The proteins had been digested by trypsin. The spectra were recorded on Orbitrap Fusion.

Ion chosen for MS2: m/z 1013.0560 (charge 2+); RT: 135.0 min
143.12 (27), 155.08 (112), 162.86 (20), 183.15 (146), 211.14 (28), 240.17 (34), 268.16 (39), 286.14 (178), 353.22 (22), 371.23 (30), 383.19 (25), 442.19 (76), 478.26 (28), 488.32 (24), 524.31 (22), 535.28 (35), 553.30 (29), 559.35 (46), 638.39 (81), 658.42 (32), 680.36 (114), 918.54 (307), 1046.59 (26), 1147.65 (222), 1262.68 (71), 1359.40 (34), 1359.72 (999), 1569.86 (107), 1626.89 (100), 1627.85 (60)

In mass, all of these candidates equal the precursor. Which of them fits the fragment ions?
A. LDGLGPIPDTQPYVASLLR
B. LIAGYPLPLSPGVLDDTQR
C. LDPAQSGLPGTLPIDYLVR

A.

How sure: 0.99
Peak annotations: 155.08 int(GP); 183.15 int(PI-CO); 211.14 int(PI); 268.16 int(LGP); 286.14 b3; 371.23 int(VASL); 442.19 int(PDTQ); 488.32 y4; 535.28 b6-H2O; 553.30 b6; 559.35 y5; 658.42 y6; 680.36 y12^2; 918.54 y8; 1046.59 y9; 1147.65 y10; 1262.68 y11; 1359.72 y12; 1569.86 y14; 1626.89 y15